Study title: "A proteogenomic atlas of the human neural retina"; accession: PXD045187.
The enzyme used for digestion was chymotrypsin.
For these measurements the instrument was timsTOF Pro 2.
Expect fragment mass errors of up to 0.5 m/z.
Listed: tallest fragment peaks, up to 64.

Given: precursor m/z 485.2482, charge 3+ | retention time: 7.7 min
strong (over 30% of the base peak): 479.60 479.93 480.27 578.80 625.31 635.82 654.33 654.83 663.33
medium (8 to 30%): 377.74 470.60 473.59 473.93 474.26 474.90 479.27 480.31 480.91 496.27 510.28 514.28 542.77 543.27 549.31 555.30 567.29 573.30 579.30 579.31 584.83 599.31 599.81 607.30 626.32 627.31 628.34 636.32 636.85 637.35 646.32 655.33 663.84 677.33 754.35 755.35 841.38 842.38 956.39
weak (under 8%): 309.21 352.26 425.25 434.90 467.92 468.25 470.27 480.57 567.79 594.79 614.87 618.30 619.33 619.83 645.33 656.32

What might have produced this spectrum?
KQLKDSEERASY (prob. 99%)

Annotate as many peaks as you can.
y4 at 496.27 | y5 at 625.31 | y6 at 754.35 | y6^2 at 377.74 | y7 at 841.38 | y8 at 956.39 | y9^2 at 542.77 | y10^2 at 599.31 | y11^2 at 663.33 | b8^2 at 479.93 | y5-H2O at 607.30 | b3-H2O at 352.26 | y6 isotope at 755.35 | y7 isotope at 842.38